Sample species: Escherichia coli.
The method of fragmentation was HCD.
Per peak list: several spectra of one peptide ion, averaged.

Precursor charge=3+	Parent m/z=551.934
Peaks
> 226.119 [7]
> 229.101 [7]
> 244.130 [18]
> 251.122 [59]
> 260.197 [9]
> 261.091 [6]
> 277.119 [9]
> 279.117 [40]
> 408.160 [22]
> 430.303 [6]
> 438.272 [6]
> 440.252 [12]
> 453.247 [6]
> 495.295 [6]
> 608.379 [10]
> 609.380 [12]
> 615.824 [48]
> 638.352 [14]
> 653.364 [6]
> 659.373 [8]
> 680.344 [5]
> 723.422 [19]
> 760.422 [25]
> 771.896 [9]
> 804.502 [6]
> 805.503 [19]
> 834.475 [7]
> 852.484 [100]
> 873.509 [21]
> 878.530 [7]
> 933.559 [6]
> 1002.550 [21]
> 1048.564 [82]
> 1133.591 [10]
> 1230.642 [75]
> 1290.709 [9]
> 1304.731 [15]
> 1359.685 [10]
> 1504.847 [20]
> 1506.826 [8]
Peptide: M(+15.99)FEPMELTNDAVIK, probability 0.65; MFEPM(+15.99)ELTNDAVIK, probability 0.35
From protein: Cell division protein FtsZ (ftsZ, P0A9A6)
Fragment ions (best match):
* 260.197 = y2
* 430.303 = y4
* 659.373 = y6
* 760.422 = y7
* 873.509 = y8
* 1002.550 = y9
* 1133.591 = y10
* 1230.642 = y11
* 615.824 = y11^2+
* 1359.685 = y12
* 680.344 = y12^2+